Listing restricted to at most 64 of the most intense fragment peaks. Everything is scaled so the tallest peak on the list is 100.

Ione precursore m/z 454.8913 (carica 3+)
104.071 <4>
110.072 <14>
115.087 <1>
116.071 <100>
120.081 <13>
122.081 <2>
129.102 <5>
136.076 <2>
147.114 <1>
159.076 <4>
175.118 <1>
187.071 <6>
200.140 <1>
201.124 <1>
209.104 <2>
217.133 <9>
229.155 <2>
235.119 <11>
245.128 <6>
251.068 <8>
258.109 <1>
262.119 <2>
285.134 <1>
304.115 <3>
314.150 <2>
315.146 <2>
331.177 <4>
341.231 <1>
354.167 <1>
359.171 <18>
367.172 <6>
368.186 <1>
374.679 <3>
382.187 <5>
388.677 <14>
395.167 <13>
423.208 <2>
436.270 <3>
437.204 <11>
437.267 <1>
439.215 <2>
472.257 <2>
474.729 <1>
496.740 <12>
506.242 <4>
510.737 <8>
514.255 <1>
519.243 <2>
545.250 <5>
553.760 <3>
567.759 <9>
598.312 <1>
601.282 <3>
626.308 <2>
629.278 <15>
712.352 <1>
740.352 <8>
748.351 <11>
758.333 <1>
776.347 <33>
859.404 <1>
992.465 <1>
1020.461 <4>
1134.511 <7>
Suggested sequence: DAAHPHFPFNIP (prob. 0.99)
Formula: C65H87N17O16; Theoretical neutral mass: 1361.6517 Da; Precursor mass error: +0.3 ppm; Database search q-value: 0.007; Observed mass: 1361.652 Da; Peptide ends: one end was not made by the enzyme; Residues the ladder does not order: D1-A2, P5-H6
Annotated peaks: 116.07 = y1, 229.16 = y2, 187.07 = b2, 258.11 = b3, 395.17 = b4, 629.28 = b6, 315.15 = b6++, 776.35 = b7, 388.68 = b7++, 437.20 = b8++, 1020.46 = b9, 510.74 = b9++, 1134.51 = b10, 567.76 = b10++, 472.26 = y4-H2O, 758.33 = b7-H2O, 159.08 = a2, 367.17 = a4, 601.28 = a6, 748.35 = a7, 209.10 = int(AH), 217.13 = int(FP-CO), 235.12 = int(HP), 245.13 = int(FP), 262.12 = int(FN), 285.13 = int(HF), 359.17 = int(PFN), 382.19 = int(PHF), 506.24 = int(FPFN), 519.24 = int(HPHF), 626.31 = int(PHFPF), 740.35 = int(PHFPFN), 110.07 = imm H, 120.08 = imm F

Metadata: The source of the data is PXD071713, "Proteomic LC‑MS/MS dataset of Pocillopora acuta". Organism: Pocillopora acuta. Sample details: material: whole larvae (pool of 10); time: planula larva. Proteins were cut into peptides with trypsin. Spectra were recorded on Q Exactive HF using HCD fragmentation.